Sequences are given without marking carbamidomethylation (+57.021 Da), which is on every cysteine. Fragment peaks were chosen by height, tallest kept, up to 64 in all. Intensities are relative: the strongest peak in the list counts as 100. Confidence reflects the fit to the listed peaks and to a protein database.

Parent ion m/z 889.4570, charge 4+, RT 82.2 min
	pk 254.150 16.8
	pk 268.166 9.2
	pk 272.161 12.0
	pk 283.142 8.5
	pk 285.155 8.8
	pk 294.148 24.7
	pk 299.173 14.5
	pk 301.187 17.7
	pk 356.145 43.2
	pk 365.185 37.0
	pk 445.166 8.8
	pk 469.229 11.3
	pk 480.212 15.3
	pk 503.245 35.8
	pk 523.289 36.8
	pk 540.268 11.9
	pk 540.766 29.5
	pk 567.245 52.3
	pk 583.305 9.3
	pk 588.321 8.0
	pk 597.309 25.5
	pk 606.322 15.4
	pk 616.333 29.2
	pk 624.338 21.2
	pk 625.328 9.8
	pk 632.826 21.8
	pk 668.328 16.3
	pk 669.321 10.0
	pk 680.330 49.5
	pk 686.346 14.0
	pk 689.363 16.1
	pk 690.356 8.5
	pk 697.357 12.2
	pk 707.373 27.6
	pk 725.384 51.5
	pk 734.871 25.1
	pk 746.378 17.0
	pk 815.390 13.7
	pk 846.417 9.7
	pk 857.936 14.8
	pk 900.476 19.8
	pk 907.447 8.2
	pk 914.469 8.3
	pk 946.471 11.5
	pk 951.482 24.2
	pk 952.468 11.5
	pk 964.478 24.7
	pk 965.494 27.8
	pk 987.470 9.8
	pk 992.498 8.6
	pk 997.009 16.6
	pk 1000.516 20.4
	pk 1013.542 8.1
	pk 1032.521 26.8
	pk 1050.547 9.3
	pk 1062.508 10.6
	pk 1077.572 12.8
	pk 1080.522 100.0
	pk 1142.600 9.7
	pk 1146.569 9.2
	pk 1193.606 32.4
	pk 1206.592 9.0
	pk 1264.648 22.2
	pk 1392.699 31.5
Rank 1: [Gln->pyro-Glu]-QSKPVTTPEEIAQVATISANGDKEIGNIISDAM[Oxidation]K 99%
Modified residues: cyclisation to pyroglutamate on the N-terminus and oxidation on M33; Elemental formula: C151H252N40O56S; Error: +4.7 ppm; Intensity explained: 79%; Backbone bonds with an ion: 21 of 33; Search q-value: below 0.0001; Source protein: 60 kDa heat shock protein, mitochondrial (A0ABI7YC12); Order taken from the database: Q1-V5, P8-E9, I17-S18, A19-K23, N27-I28, M33-K34
Peak identities:
internal VAT-H2O: 254.150
internal VAT: 272.161
internal IGN: 285.155
y(2): 294.148
a(3): 299.173
y(3)-CH4SO: 301.187
internal PEE: 356.145
y(3): 365.185
internal PEEI: 469.229
y(4): 480.212
y(5)-CH4SO: 503.245
b(5): 523.289
internal PEEIA: 540.268
b(10)^2: 540.766
y(5): 567.245
b(11)^2: 597.309
b(6)-H2O: 606.322
y(6)-CH4SO: 616.333
b(6): 624.338
b(12)^2: 632.826
internal PEEIAQ: 668.328
y(6): 680.330
b(7)-H2O: 707.373
b(7): 725.384
y(16)^2: 846.417
y(9)-CH4SO: 900.476
y(8): 907.447
y(18)^2: 946.471
b(9): 951.482
y(9): 964.478
y(19)^2: 997.009
y(20)-CH4SO^2: 1000.516
y(20)^2: 1032.521
b(10)-H2O: 1062.508
y(10): 1077.572
b(10): 1080.522
y(11)-CH4SO: 1142.600
b(11): 1193.606
y(11): 1206.592
b(12): 1264.648
b(13): 1392.699

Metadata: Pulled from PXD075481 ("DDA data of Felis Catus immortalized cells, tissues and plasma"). The origin of the sample is Felis catus. Sample details: material: brain tissue; health: healthy. Protein digestion was performed with trypsin. These are HCD spectra acquired on Q Exactive HF.